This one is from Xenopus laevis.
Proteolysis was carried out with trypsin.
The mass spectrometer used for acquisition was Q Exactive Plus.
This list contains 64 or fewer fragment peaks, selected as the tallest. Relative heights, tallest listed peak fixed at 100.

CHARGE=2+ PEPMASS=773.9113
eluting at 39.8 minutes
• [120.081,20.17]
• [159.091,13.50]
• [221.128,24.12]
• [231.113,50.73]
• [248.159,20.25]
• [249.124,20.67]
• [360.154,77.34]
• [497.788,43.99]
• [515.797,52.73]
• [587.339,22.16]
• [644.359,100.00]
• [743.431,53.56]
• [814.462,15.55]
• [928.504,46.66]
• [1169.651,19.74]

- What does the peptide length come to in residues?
  The peptide has 14 residues.

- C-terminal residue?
  K, that is, lysine.

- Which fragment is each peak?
  m/z 248.159: y2
m/z 587.339: y5
m/z 644.359: y6
m/z 743.431: y7
m/z 814.462: y8
m/z 928.504: y9
m/z 1169.651: y11
m/z 249.124: b2
m/z 231.113: b2-H2O
m/z 360.154: b3-H2O
m/z 221.128: a2
m/z 120.081: Imm-F

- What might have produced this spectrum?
  - FTELQNAVGPEITK: 0.99

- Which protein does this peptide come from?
  Ppp2r1a-prov protein (ppp2r1a.L, Q7ZWS7), residues 267 to 280.

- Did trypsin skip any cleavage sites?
  It has none.